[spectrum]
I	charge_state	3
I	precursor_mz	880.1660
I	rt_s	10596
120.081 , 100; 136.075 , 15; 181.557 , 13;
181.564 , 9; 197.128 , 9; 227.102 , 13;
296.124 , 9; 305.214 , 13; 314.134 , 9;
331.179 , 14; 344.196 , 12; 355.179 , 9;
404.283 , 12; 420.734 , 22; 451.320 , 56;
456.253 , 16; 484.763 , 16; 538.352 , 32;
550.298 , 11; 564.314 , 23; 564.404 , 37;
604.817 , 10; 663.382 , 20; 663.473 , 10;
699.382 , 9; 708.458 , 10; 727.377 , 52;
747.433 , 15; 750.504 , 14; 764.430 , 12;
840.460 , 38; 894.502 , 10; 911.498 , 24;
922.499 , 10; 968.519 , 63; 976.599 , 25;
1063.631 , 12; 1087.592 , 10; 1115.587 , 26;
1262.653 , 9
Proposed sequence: (+304.21)-VC(+57.02)YIAGFFLTVSPESVLK(+304.21), 99%
Modifications: a TMTpro tag on the N-terminus, carbamidomethylation on C2 and a TMTpro tag on K18
Calculated monoisotopic mass: 2637.4737 Da
Bonds covered: 14 of 17
Protein: Adenosine kinase (ADK, P55263)
Position in protein: 181-198
Protein's organism: Homo sapiens
Ions assigned: y1 = 451.320 | y2 = 564.404 | y3 = 663.473 | y4 = 750.504 | y6 = 976.599 | y7 = 1063.631 | b1 = 404.283 | b2 = 564.314 | b3 = 727.377 | b4 = 840.460 | b5 = 911.498 | b6 = 968.519 | b7 = 1115.587 | b8 = 1262.653 | a3 = 699.382 | a7 = 1087.592 | PE internal = 227.102 | SPE-18 internal = 296.124 | SPE internal = 314.134 | immonium F = 120.081 | immonium Y = 136.075 | intact tag = 305.214

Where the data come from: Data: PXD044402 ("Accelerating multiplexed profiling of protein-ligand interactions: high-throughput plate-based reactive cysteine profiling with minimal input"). The sample analysed here came from Homo sapiens. Recorded for this sample: strain: HEK293T; material: cell lysate; extract: DBIA-labelled cysteine peptides, streptavidin enrichment. Digested with trypsin. MS instrument: Orbitrap Eclipse | fragmentation: HCD.